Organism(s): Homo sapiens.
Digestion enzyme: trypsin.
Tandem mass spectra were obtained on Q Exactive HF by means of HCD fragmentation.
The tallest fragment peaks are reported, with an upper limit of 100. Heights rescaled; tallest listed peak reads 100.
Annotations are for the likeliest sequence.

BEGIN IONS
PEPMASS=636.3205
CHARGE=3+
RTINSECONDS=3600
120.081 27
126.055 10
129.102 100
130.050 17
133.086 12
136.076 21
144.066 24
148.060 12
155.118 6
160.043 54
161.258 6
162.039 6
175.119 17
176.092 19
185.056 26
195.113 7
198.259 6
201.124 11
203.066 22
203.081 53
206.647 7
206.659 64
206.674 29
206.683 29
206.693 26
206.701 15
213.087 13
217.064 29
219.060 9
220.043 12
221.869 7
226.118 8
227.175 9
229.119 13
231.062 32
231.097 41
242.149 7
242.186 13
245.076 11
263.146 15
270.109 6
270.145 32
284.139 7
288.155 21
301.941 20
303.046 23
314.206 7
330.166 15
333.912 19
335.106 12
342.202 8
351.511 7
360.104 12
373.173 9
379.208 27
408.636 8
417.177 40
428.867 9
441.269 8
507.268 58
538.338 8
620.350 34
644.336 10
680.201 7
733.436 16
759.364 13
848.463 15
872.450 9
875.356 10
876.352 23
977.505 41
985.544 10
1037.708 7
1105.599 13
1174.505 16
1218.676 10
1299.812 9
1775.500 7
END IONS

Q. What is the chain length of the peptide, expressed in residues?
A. 16 residues.

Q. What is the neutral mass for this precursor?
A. (m/z − 1.00728) × 3 = 1905.940 Da.

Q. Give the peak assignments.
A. {"imm. F": 120.081, "y1": 175.119, "a2": 203.066, "b2": 231.062, "internal TEV": 330.166, "internal EVL": 342.202, "b3": 360.104, "internal KED": 373.173, "y3": 379.208, "y4": 507.268, "y5": 620.350, "y6": 733.436, "y7": 848.463, "y8": 977.505, "y9": 1105.599, "b10": 1174.505, "y10": 1218.676}

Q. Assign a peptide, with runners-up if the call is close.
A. DDETEVLKEDIIQGFR (confidence 99%)

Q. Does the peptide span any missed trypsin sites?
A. The enzyme failed to cut after K8, giving a count of 1.

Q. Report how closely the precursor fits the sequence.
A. The m/z calculates to 636.3179, so the error is +4.0 ppm.

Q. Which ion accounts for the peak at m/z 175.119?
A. It is y1 at m/z 175.119: the last residue (R), charge 1+.

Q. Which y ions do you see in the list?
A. y1, y3, y4, y5, y6, y7, y8, y9 and y10.